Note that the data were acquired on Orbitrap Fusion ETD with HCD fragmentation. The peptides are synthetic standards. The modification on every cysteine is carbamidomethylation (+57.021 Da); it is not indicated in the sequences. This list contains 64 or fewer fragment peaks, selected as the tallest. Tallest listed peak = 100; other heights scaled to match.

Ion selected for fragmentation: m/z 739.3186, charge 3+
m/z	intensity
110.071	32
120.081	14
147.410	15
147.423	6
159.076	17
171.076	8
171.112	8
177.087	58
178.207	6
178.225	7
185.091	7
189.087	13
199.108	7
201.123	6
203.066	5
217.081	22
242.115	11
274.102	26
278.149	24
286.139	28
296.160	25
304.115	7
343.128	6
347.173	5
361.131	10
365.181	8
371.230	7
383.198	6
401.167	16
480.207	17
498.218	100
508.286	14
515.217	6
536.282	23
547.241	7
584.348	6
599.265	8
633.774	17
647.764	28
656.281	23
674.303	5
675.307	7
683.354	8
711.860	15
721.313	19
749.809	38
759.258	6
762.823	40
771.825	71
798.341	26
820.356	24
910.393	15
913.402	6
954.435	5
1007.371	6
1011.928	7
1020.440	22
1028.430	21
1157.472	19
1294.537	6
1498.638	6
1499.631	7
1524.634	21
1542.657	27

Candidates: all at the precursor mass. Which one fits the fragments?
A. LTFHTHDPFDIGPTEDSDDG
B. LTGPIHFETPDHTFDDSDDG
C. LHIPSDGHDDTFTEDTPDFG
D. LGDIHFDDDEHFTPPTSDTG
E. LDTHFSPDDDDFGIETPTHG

Chosen: D (LGDIHFDDDEHFTPPTSDTG). Matched b and y ions stand at 0 for A, 0 for B, 1 for C, 16 for D and 2 for E.

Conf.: 0.99
What each peak is: internal PPTSD at 498.218, b13(2+) at 771.825, y2 at 177.087, b13-18(2+) at 762.823, imm H at 110.071, b3 at 286.139, b11(2+) at 647.764, b13 at 1542.657, y3-18 at 274.102, internal TPP at 296.160, internal TPP-18 at 278.149, b14(2+) at 820.356, b5 at 536.282, y7-18 at 656.281, internal DT at 217.081, b18(2+) at 1020.440, b13-18 at 1524.634, b9 at 1028.430, b10 at 1157.472, b12(2+) at 721.313, y2-18 at 159.076, internal PTSD at 401.167, b16-18(2+) at 910.393, imm F at 120.081, a5 at 508.286, internal TS at 189.087, y4-18 at 361.131, internal TS-18 at 171.076, b2 at 171.112, b6 at 683.354, internal PPTSDT at 599.265, internal TP at 199.108, internal TSD at 304.115, b8 at 913.402, b11 at 1294.537, internal EHFT at 515.217, internal PPTS at 383.198, internal SD at 203.066, y7 at 674.303